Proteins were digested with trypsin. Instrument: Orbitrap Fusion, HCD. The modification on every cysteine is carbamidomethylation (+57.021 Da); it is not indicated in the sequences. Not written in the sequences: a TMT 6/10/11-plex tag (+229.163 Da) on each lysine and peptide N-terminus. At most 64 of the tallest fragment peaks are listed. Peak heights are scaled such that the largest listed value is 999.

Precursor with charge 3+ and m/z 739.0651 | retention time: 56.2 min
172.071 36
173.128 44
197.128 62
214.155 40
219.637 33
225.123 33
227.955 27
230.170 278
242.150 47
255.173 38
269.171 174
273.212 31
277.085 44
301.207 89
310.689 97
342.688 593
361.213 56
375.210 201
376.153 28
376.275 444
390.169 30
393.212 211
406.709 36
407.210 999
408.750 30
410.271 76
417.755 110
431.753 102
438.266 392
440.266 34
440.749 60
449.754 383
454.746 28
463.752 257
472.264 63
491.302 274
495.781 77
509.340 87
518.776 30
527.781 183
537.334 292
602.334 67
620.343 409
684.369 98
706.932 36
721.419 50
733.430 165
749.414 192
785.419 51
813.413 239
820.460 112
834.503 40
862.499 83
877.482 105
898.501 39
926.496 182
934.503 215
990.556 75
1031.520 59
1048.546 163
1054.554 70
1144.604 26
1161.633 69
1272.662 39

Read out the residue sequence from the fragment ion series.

Given a precursor m/z of 739.0651 and a charge of 3+, the neutral mass equals 2214.173 Da.

y series from the C-terminal end, starting value H2O + H+ (19.018):
y1 376.275: +357.257 = K(+229.16)
y2 491.302: +115.027 = D
y3 620.343: +129.041 = E
y4 733.430: +113.087 = L/I
y5 820.460: +87.030 = S
y6 877.482: +57.022 = G
y7 934.503: +57.021 = G
y8 1048.546: +114.043 = N
y9 1161.633: +113.087 = L/I
Step from the final y ion to the whole peptide (MH+): 1053.55 = a gap (residues unknown)

b series read N-terminus first; origin at a proton (1.007):
b1 301.207: +300.200 = A with the terminal +229.16
b2 438.266: +137.059 = H
b3 537.334: +99.068 = V
b4 684.369: +147.035 = M(+15.99)
b5 813.413: +129.044 = E
b6 926.496: +113.083 = L/I
b7 1054.554: +128.058 = Q

So the match is AHVM(+15.99)EIQLNGGSIEDK, and its mass works out to 2214.172 Da. Caveat: nothing in these steps tells L from I.

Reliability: almost certain
Peak identities: {"y1+": 376.275, "y2+": 491.302, "y3+": 620.343, "y4+": 733.430, "y5+": 820.460, "y6+": 877.482, "y7+": 934.503, "y8+": 1048.546, "y9+": 1161.633, "b1+": 301.207, "b2+": 438.266, "b2++": 219.637, "b3+": 537.334, "b3++": 269.171, "b4+": 684.369, "b4++": 342.688, "b5+": 813.413, "b5++": 407.210, "b6+": 926.496, "b6++": 463.752, "b7+": 1054.554, "b7++": 527.781, "y3-H2O+": 602.334, "y8-NH3+": 1031.520, "y9-NH3+": 1144.604, "y10-NH3+": 1272.662, "b5-CH4SO+": 749.414, "b6-CH4SO+": 862.499, "b6-H2O++": 454.746, "b7-CH4SO+": 990.556, "b7-H2O++": 518.776, "a1+": 273.212, "a2+": 410.271, "a3+": 509.340, "a5+": 785.419, "a6+": 898.501, "internal-NG": 172.071, "internal-IQ-CO": 214.155, "internal-IQ": 242.150, "internal-M(+15.99)E": 277.085, "internal-VM(+15.99)E": 376.153, "internal-M(+15.99)EI": 390.169, "tag ion": 230.170}